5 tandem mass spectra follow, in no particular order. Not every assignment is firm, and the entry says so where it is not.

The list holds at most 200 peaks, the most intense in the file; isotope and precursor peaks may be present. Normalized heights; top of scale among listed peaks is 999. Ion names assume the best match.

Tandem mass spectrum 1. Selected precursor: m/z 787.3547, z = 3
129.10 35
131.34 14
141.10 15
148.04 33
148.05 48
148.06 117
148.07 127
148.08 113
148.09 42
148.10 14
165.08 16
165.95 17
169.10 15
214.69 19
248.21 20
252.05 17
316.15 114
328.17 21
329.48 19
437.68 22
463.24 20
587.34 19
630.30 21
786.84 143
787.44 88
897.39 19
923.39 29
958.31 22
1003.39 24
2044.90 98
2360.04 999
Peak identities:
169.10 → b2-NH3
316.15 → y3
437.68 → b9²⁺
923.39 → b19²⁺
1003.39 → b10
2044.90 → b21
2360.04 → parent
Interpretation: KGAGDGSDE(cam)EVDGKADGAEAKPAE
Confidence in the match: 0.10
Could also be: KGAGD(cam)GSDEEVDGKADGAEAKPAE (0.05); KGAGDGSD(cam)EEVDGKADGAEAKPAE (0.05)

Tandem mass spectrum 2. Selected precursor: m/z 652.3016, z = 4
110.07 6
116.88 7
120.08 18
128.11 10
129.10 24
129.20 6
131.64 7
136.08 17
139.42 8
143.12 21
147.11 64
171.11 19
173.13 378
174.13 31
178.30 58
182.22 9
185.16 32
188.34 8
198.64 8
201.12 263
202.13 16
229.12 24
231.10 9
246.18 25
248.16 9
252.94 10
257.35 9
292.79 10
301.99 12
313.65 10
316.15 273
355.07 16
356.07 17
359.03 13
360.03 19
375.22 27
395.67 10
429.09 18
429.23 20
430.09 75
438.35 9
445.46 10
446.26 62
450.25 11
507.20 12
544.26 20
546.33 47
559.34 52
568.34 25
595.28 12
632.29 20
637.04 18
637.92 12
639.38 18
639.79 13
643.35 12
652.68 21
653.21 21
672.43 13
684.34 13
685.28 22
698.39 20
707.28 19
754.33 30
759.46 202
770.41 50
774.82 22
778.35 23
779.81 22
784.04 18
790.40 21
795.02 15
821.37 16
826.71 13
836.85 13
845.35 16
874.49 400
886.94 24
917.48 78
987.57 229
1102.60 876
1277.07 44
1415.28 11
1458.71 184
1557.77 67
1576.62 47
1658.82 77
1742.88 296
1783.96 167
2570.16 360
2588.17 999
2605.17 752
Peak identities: no assignments
Interpretation: not identified

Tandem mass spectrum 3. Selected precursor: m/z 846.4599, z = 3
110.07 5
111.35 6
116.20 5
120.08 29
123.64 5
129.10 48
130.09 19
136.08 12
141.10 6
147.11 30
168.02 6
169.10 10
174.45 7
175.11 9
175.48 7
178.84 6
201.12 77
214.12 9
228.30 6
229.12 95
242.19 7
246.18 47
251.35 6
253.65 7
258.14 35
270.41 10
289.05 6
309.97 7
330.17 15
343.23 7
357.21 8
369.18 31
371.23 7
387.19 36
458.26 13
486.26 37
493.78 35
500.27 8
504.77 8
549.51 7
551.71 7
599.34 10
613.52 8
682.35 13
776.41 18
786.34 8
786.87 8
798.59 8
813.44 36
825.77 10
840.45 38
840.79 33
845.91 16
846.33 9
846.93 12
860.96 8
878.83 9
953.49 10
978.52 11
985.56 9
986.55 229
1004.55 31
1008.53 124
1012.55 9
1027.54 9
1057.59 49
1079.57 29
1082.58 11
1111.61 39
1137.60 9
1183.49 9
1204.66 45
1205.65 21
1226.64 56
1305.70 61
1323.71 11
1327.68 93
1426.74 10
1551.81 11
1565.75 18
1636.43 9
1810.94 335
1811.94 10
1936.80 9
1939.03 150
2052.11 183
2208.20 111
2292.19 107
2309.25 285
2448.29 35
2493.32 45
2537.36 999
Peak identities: no assignments
Interpretation: unassigned

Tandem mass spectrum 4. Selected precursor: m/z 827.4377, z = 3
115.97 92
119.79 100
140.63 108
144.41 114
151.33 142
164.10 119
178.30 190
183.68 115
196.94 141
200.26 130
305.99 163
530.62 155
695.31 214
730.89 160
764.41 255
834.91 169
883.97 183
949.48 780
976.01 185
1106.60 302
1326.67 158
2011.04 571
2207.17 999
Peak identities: no assignments
Interpretation: unknown

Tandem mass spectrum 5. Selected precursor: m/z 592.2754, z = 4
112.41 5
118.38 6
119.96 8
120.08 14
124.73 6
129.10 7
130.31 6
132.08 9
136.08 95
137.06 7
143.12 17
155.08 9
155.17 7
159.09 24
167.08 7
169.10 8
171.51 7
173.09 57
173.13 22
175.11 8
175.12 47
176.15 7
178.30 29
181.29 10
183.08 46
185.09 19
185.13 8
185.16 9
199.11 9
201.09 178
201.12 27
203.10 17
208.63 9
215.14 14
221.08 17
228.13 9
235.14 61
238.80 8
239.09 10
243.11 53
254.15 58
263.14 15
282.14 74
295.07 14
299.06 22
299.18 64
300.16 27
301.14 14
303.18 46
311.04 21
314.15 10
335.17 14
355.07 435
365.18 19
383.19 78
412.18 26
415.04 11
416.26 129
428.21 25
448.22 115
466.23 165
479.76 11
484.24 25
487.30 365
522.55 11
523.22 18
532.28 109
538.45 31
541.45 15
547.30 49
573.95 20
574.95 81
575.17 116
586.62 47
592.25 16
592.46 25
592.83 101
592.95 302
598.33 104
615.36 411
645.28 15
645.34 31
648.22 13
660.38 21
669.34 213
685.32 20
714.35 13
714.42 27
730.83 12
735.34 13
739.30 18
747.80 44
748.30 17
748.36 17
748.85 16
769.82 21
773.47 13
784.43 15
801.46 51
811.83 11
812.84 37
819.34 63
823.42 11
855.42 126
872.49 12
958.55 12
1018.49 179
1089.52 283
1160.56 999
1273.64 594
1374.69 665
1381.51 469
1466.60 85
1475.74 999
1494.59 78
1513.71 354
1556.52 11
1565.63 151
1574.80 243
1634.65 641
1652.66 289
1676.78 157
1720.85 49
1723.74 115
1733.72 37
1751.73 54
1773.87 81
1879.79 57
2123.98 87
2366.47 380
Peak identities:
136.08 → imm. Y
175.12 → y1
208.63 → y3²⁺
243.11 → b2
303.18 → y2
314.15 → b3
416.26 → y3
487.30 → y4
598.33 → y5-NH3
615.36 → y5
714.42 → y6
747.80 → b13²⁺
784.43 → y7-NH3
801.46 → y7
872.49 → y8
1381.51 → b12
1466.60 → a13
1494.59 → b13
1565.63 → b14
1634.65 → b15-H2O
1652.66 → b15
1723.74 → a16
1733.72 → b16-H2O
1751.73 → b16
1879.79 → b17
2123.98 → y19
Interpretation: NQALNTDNYGHDLASVQALQR with a calcium ion in place of two protons (+37.947 Da) (unlocalised)
Confidence in the match: 0.90
Could also be: none

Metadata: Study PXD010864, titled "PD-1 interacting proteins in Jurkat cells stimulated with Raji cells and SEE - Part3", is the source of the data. Organism(s): Homo sapiens. Protease for the digest: trypsin. Spectrometer: Orbitrap Fusion Lumos. Fragment peaks have been charge-reduced to 1+ wherever their charge could be determined.